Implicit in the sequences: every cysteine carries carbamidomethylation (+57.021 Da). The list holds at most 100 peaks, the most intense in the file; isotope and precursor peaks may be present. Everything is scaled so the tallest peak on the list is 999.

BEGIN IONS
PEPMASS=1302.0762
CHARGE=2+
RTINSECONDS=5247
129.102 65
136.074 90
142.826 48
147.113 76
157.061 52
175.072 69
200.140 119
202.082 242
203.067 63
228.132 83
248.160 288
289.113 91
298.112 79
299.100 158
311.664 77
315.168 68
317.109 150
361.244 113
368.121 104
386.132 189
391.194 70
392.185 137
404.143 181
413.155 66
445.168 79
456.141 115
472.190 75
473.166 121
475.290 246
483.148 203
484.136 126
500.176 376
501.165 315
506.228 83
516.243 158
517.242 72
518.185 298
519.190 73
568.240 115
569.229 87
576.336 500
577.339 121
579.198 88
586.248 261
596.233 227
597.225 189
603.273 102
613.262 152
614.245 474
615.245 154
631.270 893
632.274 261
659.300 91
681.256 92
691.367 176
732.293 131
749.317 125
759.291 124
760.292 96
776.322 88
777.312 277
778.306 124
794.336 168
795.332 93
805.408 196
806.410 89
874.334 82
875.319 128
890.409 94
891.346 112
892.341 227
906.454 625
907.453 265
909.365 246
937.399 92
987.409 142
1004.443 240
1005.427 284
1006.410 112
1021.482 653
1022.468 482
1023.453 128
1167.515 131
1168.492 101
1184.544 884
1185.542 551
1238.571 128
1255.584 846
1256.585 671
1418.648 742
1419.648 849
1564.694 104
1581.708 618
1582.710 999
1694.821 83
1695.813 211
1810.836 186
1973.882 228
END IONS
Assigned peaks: 1582.710 is y13 13C, 631.270 is b6, 1184.544 is y10, 1419.648 is y12 13C, 1255.584 is y11, 1418.648 is y12, 1256.585 is y11 13C, 1021.482 is y9, 906.454 is y8, 1581.708 is y13, 1185.542 is y10 13C, 576.336 is y5, 614.245 is b6-NH3, 500.176 is b5-H2O, 501.165 is b5-NH3, 518.185 is b5, 248.160 is y2, 1005.427 is b9-NH3, 777.312 is b7-NH3, 907.453 is y8 13C, 632.274 is b6 13C, 475.290 is y4, 909.365 is b8, 202.082 is int(SN), 1004.443 is b9-H2O, 892.341 is b8-NH3, 805.408 is y7, 386.132 is b4-H2O, 404.143 is b4, 691.367 is y6, 794.336 is b7, 299.100 is b3-H2O, 615.245 is b6-NH3 13C, 613.262 is b6-H2O, 317.109 is b3, 392.185 is int(IYD), 577.339 is y5 13C, 200.140 is int(NI-CO), 361.244 is y3, 891.346 is b8-H2O, 1564.694 is y13-NH3, 603.273 is a6, 1168.492 is b10-NH3, 289.113 is a3, 136.074 is Y immonium, 806.410 is y7 13C, 776.322 is b7-H2O, 228.132 is int(NI), 506.228 is int(NIYD), 445.168 is int(NDTN), 147.113 is y1, 519.190 is b5 13C, 175.072 is a2, 315.168 is int(SNI), 129.102 is y1-H2O, 203.067 is b2
Leading candidate: DSNSNIYDIYYAYDTNDTNITK
Certainty: 0.99
Matched intensity: 75%
From protein: Acetyl-coenzyme A carboxylase carboxyl transferase subunit beta, chloroplastic (accD, P18823)
Organism: Pisum sativum
Observed mass: 2602.138 Da
Residues the ladder does not order: D1-S2

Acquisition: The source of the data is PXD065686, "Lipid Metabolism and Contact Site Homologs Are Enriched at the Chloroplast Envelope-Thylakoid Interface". The sample analysed here came from Lathyrus oleraceus. Conditions of this sample: material: chloroplast membrane fraction; extract: sucrose gradient membrane fraction, in-gel tryptic digest. Proteins were proteolysed with trypsin. Acquisition instrument: Orbitrap Eclipse.